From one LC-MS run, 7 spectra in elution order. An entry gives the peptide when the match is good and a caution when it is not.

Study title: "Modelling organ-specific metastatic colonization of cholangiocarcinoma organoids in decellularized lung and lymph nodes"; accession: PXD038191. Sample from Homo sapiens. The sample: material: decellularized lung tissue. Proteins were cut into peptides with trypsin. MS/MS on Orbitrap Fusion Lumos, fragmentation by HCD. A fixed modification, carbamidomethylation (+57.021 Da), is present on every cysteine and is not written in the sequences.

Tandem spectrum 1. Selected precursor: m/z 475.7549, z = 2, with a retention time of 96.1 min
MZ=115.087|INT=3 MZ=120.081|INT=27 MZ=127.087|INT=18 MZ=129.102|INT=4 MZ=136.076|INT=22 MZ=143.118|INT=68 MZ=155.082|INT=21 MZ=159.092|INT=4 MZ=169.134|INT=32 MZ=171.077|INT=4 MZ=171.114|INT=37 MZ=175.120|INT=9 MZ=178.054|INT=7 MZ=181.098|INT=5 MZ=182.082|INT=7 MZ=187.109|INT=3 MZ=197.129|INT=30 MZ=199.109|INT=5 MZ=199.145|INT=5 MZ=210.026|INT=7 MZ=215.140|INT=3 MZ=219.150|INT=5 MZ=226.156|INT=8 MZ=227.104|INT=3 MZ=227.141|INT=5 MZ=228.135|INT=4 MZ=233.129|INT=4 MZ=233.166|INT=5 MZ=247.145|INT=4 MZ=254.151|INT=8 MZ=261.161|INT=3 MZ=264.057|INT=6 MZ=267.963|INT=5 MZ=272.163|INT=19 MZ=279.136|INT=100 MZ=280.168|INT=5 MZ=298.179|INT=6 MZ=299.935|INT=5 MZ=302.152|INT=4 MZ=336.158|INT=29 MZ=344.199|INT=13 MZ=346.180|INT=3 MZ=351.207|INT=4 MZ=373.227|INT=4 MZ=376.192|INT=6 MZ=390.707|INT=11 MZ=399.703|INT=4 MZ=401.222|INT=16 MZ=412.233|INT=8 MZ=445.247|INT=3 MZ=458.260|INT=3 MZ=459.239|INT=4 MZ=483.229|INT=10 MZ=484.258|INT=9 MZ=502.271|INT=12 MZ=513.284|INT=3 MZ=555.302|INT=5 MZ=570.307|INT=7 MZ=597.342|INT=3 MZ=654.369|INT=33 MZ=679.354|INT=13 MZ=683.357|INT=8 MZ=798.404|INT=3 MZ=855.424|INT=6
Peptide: GLTPVFGPY
How sure: almost certain
Annotated peaks: 120.08 = immonium F; 127.09 = int GP-CO; 136.08 = immonium Y; 143.12 = a2; 155.08 = int GP; 169.13 = int PV-CO; 171.11 = b2; 181.10 = int TP-H2O; 182.08 = y1; 197.13 = int PV; 199.11 = int TP; 215.14 = int LT; 219.15 = int VF-CO; 247.15 = int VF; 254.15 = b3-H2O; 272.16 = b3; 279.14 = y2; 280.17 = int TPV-H2O; 298.18 = int TPV; 302.15 = int FGP; 336.16 = y3; 344.20 = int PVF; 351.21 = b4-H2O; 401.22 = int PVFG; 445.25 = int TPVF; 483.23 = y4; 597.34 = b6-H2O; 654.37 = b7-H2O; 679.35 = y6

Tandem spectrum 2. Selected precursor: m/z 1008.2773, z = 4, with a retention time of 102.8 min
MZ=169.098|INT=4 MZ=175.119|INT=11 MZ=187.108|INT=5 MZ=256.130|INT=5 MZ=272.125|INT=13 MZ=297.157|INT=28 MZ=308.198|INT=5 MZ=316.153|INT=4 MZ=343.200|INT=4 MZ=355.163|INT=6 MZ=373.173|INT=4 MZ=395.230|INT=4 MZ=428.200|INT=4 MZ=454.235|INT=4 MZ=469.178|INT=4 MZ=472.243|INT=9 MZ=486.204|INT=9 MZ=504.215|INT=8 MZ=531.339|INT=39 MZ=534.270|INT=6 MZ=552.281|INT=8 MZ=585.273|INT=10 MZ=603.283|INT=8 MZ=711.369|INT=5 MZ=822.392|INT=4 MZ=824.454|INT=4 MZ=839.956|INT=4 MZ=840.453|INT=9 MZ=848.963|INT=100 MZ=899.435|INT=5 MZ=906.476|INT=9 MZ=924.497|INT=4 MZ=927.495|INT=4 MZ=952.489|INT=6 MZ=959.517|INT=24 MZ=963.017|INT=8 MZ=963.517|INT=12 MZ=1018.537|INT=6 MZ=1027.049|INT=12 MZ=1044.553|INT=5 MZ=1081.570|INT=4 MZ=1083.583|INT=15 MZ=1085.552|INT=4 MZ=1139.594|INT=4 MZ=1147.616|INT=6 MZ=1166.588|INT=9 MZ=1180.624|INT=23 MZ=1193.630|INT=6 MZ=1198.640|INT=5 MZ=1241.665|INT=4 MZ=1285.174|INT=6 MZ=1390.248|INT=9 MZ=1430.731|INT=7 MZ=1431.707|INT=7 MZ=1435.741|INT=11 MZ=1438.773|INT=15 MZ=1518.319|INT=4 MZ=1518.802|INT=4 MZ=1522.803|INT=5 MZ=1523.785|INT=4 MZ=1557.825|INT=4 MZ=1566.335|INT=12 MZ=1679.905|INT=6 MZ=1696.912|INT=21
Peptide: GVN[+0.9840]VTMPAQPGTPPLSSTQLQIDPSLHEFQLVDLSRR
How sure: highly likely
Annotated peaks: 169.10 = int PA; 175.12 = y1; 256.13 = int PGT; 272.13 = b3; 297.16 = int PAQ; 308.20 = int PPL; 316.15 = int N[+0.9840]VT; 343.20 = int TQL; 395.23 = int PPLS; 428.20 = int MPAQ; 454.24 = b5-H2O; 472.24 = b5; 531.34 = y4; 552.28 = int PAQPGT; 585.27 = b6-H2O; 603.28 = b6; 839.96 = y14-H2O 2+; 840.45 = y14-NH3 2+; 848.96 = y14 2+; 899.44 = b9; 906.48 = y15 2+; 959.52 = y25 3+; 963.02 = y16 2+; 963.52 = y16 2+ iso1; 1018.54 = y17-NH3 2+; 1027.05 = y17 2+; 1044.55 = y28 3+; 1083.58 = y18 2+; 1147.62 = y19 2+; 1241.67 = y21 2+; 1285.17 = y22 2+; 1390.25 = y24 2+; 1438.77 = y25 2+; 1557.83 = y28-NH3 2+; 1566.34 = y28 2+; 1679.91 = y14-NH3; 1696.91 = y14

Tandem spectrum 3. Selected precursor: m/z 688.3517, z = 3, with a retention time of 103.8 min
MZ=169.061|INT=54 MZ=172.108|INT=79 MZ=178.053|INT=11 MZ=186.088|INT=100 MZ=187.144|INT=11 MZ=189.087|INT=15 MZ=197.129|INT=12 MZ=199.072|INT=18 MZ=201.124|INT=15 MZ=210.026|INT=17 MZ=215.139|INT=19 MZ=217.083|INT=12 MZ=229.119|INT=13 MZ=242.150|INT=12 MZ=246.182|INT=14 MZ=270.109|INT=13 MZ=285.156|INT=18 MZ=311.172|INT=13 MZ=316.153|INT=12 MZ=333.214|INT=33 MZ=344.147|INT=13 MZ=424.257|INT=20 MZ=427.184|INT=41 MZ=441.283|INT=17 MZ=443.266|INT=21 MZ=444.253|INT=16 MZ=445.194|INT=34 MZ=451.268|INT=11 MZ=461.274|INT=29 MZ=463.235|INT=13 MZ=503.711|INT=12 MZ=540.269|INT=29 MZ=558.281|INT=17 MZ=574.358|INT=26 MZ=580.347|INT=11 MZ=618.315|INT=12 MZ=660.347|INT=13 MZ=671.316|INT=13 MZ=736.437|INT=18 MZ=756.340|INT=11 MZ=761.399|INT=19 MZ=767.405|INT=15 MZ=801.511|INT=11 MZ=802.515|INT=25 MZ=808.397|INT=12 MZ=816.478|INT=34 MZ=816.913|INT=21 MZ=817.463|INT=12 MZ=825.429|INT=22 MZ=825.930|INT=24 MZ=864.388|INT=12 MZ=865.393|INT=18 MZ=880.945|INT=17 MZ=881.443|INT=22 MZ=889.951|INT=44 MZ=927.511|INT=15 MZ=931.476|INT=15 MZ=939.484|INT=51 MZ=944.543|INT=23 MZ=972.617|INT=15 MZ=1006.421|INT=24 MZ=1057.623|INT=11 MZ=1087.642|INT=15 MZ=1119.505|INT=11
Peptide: GQVEQANQELQELIQSVK plus a sodium ion in place of a proton (+21.982 Da), site not determined
How sure: highly likely
Annotated peaks: 169.06 = b2-NH3; 186.09 = b2; 201.12 = int VE-CO; 229.12 = int VE; 242.15 = int LQ; 246.18 = y2; 285.16 = b3; 333.21 = y3; 443.27 = y4-H2O; 461.27 = y4; 574.36 = y5; 660.35 = y11-NH3 2+; 761.40 = y13 2+; 816.48 = y7; 816.91 = y14-NH3 2+; 825.43 = y14 2+; 825.93 = y14 2+ iso1; 880.95 = y15-H2O 2+; 881.44 = y15-NH3 2+; 889.95 = y15 2+; 927.51 = y8-NH3; 939.48 = y16 2+; 944.54 = y8; 1006.42 = b9; 1057.62 = y9; 1119.51 = b10

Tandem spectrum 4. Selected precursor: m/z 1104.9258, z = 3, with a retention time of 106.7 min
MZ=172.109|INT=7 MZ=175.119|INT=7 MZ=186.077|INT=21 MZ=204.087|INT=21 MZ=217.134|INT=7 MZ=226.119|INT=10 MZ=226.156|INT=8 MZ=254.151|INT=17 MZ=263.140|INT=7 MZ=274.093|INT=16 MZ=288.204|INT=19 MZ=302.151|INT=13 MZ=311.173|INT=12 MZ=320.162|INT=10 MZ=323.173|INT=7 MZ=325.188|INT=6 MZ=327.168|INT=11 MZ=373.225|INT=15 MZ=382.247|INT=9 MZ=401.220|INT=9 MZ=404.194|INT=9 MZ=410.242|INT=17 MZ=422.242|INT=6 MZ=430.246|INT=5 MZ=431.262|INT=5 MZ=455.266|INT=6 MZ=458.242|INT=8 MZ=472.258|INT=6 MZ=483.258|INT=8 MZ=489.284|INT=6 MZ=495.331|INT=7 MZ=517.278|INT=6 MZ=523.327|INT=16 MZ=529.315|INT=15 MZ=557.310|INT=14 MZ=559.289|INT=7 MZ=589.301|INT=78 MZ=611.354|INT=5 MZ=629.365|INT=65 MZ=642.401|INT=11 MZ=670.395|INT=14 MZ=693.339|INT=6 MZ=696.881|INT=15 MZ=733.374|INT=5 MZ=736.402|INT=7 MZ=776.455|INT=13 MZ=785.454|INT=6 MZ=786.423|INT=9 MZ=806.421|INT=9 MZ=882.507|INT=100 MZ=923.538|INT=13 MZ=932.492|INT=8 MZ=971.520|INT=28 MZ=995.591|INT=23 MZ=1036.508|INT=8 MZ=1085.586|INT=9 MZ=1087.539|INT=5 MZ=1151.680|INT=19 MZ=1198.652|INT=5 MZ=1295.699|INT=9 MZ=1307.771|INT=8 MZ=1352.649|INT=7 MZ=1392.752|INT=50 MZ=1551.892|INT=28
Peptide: AANLHGELTESTQLLILDPPQVPTQLEDIR isolated at M+1
How sure: highly likely
Annotated peaks: 175.12 = y1; 288.20 = y2; 693.34 = b7; 696.88 = y12 2+; 733.37 = b14 2+; 806.42 = b8; 971.52 = y8; 1036.51 = b10; 1198.65 = y10; 1295.70 = y11; 1352.65 = b13; 1392.75 = y12

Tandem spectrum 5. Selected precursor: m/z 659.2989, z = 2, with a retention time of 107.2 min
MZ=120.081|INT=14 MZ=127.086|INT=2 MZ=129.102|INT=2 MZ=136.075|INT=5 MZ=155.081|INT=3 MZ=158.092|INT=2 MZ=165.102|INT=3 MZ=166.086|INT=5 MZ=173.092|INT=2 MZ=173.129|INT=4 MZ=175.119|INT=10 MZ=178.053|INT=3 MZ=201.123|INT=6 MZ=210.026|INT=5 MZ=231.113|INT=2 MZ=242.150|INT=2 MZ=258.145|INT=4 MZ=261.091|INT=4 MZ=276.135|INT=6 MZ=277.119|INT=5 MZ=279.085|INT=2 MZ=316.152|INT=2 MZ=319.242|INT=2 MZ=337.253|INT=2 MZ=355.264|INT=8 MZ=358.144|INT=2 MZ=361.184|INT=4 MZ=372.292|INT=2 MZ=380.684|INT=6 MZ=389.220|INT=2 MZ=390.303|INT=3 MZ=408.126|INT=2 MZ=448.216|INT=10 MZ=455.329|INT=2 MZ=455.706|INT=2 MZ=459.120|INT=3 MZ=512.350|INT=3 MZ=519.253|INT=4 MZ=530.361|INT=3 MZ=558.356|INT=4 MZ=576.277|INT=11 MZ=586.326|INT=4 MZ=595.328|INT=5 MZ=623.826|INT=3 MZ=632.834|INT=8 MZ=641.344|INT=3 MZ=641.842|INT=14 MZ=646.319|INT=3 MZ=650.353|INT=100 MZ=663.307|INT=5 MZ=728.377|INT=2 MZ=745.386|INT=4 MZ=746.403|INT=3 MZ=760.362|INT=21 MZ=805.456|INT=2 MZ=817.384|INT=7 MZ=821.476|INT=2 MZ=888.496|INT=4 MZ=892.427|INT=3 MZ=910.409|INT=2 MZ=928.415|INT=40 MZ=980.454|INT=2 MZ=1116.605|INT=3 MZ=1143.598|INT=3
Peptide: FQLQEVM[+15.9949]MEF
How sure: more likely than not
Close rivals: FQLQEVMM[+15.9949]EF, less likely
Annotated peaks under the best match: 120.08 = immonium F; 166.09 = y1; 276.14 = b2; 277.12 = y2-H2O; 389.22 = b3; 646.32 = b5; 745.39 = b6; 892.43 = b7

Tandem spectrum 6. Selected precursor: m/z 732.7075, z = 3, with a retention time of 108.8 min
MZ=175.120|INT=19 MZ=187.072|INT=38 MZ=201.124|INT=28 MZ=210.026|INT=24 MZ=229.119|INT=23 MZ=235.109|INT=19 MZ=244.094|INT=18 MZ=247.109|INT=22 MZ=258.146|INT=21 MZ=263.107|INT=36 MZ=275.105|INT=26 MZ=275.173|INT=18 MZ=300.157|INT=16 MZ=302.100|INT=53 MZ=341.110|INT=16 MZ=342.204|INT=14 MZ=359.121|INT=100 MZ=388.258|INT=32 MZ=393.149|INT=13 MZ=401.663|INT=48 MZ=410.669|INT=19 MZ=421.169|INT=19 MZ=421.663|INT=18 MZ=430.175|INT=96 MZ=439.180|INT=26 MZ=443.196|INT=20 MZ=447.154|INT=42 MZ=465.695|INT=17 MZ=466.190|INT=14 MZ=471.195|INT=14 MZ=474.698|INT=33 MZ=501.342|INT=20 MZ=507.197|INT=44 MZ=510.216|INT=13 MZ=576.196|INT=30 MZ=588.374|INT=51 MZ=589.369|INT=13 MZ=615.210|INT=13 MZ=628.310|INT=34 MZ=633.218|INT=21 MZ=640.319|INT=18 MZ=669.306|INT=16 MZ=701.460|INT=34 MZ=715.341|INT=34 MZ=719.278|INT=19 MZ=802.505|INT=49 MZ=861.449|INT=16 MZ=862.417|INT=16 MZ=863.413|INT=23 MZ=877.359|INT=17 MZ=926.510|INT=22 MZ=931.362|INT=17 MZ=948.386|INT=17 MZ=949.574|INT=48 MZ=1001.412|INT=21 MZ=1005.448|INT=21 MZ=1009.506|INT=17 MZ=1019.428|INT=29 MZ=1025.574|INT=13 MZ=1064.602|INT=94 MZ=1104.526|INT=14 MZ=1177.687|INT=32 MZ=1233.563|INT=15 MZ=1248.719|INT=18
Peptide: QM[+15.9949]GGNTNTGAALN[+0.9840]FTLSLLQK
How sure: almost certain
Annotated peaks: 258.15 = y2-NH3; 275.17 = y2; 300.16 = int ALN[+0.9840]; 388.26 = y3; 501.34 = y4; 588.37 = y5; 701.46 = y6; 719.28 = b7; 802.51 = y7; 877.36 = b9; 931.36 = b10-NH3; 948.39 = b10; 949.57 = y8; 1001.41 = b11-H2O; 1019.43 = b11; 1064.60 = y9; 1177.69 = y10; 1248.72 = y11

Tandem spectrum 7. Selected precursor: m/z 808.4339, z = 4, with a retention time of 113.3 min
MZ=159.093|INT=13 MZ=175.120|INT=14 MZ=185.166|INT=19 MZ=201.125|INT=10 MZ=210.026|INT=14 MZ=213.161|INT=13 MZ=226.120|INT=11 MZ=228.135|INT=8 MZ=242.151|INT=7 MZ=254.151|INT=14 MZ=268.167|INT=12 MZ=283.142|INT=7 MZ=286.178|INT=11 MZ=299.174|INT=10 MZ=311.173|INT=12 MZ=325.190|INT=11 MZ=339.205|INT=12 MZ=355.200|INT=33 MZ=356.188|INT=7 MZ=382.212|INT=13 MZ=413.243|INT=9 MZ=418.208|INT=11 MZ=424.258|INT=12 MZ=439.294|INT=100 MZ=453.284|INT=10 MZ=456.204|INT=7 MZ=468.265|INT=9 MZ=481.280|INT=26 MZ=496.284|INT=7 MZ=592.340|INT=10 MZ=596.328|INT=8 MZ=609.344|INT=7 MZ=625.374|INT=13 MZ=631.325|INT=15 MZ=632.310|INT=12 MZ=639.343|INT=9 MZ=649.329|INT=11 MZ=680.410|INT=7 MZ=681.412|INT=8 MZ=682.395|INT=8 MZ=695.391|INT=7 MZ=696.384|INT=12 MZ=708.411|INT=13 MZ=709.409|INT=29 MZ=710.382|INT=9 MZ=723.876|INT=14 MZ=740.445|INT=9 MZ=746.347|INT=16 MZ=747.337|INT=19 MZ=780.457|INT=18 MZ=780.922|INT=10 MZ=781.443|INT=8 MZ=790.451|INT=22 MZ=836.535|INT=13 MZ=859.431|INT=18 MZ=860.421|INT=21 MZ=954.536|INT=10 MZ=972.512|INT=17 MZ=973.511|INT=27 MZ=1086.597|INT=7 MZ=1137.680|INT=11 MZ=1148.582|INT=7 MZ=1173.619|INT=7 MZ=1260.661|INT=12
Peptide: LVEAAEAHAQQLGQLALNLSSIILDVN[+0.9840]QDR
How sure: more likely than not
Annotated peaks: 175.12 = y1; 185.17 = a2; 213.16 = b2; 299.17 = int QLG; 413.24 = b4; 418.21 = y3; 631.33 = b12 2+; 632.31 = y5; 723.88 = b14 2+; 747.34 = y6; 860.42 = y7; 973.51 = y8; 1086.60 = y9; 1148.58 = b11; 1173.62 = y10; 1260.66 = y11